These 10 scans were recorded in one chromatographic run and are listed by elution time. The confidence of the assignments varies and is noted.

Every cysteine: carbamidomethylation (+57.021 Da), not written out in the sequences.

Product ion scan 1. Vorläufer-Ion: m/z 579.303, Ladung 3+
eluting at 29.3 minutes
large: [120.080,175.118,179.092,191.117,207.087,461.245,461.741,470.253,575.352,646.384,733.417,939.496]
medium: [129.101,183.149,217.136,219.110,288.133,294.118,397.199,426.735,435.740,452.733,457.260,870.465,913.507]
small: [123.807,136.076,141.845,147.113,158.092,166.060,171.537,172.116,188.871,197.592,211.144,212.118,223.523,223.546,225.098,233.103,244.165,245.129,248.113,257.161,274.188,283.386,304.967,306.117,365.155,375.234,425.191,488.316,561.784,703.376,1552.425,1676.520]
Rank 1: no confident match

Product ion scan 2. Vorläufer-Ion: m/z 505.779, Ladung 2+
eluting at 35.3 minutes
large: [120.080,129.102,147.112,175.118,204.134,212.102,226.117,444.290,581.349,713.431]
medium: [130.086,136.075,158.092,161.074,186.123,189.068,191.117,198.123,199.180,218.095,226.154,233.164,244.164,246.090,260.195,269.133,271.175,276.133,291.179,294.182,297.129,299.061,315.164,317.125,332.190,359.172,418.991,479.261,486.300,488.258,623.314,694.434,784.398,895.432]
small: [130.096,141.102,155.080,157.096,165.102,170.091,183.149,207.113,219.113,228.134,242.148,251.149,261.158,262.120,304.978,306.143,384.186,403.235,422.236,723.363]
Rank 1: GMQLHGVLR
Probability: 90%
Explained intensity: 24%
What each peak is:
y1-NH3+	158.092
a2+	161.074
y1+	175.118
b2+	189.068
y2-NH3+	271.175
y5++	291.179
b3+	317.125
y7-NH3++	403.235
y4+	444.290
y5+	581.349
y6+	694.434
b7+	723.363

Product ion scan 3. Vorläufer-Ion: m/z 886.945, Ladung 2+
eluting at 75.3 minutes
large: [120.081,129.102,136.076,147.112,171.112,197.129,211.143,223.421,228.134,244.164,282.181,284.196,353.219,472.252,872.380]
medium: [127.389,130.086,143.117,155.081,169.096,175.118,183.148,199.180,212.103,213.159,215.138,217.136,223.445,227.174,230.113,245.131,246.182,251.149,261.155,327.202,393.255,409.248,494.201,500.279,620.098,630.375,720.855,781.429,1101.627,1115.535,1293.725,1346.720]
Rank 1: APLAFASPPGCMVMVPK
Probability: 75%
What each peak is:
imm. F	120.081
y1-H2O+	129.102
y1-NH3+	130.086
y1+	147.112
b2+	169.096
y2+	244.164
b3+	282.181
b4+	353.219
b5+	500.279
y10+	1115.535

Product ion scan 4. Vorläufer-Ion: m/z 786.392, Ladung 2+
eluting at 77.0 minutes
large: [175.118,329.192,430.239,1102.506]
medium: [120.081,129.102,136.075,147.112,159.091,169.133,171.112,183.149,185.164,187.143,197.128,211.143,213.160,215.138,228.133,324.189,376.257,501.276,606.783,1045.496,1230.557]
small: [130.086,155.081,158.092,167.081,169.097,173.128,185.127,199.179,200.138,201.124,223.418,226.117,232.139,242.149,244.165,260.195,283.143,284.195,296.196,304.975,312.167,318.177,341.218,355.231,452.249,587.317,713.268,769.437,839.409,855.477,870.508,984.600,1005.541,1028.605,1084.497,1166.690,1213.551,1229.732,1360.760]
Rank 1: no peptide assigned

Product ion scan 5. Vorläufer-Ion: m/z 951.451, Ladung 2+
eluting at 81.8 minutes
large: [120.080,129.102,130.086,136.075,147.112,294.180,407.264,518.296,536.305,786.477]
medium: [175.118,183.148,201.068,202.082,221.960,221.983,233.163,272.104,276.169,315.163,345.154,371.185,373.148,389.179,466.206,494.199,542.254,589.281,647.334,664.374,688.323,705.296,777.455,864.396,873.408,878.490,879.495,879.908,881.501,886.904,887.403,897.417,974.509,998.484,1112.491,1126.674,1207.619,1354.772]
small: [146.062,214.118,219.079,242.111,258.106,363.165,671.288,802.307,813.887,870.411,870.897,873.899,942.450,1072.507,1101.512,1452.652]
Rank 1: KEEQTTFRDCAEIFK
Probability: 85%
Explained intensity: 49%
What each peak is:
imm. F	120.080
y1-H2O+	129.102
y1-NH3+	130.086
y1+	147.112
int EQ	258.106
y2-H2O+	276.169
y2+	294.180
y3+	407.264
y4-H2O+	518.296
y4+	536.305
y14++	887.403
precursor-H2O++	942.450

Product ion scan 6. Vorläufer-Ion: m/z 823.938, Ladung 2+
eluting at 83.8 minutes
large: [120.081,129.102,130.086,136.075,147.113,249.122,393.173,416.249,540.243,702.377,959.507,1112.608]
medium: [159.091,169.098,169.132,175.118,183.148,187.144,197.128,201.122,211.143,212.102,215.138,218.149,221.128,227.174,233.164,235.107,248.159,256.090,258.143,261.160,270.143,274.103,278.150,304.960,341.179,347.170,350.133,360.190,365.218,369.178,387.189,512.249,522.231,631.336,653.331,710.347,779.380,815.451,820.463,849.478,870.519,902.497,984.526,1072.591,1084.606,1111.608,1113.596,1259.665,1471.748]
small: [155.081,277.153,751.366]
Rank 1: no confident match

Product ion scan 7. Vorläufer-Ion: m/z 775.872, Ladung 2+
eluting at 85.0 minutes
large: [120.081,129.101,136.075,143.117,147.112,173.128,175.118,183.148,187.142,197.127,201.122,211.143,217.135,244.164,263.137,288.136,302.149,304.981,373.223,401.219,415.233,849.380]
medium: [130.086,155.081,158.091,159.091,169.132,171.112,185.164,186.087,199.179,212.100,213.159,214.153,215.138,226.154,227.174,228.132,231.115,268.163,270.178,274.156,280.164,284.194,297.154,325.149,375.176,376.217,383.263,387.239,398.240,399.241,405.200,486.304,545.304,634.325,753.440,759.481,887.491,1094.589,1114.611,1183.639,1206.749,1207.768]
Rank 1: unassigned

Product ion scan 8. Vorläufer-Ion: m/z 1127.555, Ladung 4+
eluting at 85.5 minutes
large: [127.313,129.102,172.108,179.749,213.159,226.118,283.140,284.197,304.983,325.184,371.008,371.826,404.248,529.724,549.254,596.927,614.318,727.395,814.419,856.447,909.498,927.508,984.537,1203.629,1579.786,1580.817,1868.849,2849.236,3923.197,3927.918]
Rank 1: unknown

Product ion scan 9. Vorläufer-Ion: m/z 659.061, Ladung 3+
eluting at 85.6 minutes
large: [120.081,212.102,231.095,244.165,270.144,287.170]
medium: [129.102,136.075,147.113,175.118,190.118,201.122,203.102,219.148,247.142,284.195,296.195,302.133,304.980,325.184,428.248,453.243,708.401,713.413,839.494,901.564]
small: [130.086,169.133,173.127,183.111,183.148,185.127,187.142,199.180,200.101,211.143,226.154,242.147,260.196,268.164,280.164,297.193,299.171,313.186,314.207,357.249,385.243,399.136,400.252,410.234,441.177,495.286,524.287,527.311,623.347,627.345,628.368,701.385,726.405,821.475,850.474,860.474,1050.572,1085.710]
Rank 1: unidentified

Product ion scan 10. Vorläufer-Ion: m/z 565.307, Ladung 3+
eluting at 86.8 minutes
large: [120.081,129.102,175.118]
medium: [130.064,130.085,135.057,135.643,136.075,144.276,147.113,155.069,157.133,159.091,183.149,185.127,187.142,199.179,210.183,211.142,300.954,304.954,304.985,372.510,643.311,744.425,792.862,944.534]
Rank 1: unknown

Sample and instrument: Sample organism: Mus musculus. Recorded for this sample: material: male germ cells; fraction: fraction 5. Digestion: trypsin. MS/MS on Q Exactive HF, fragmentation by HCD.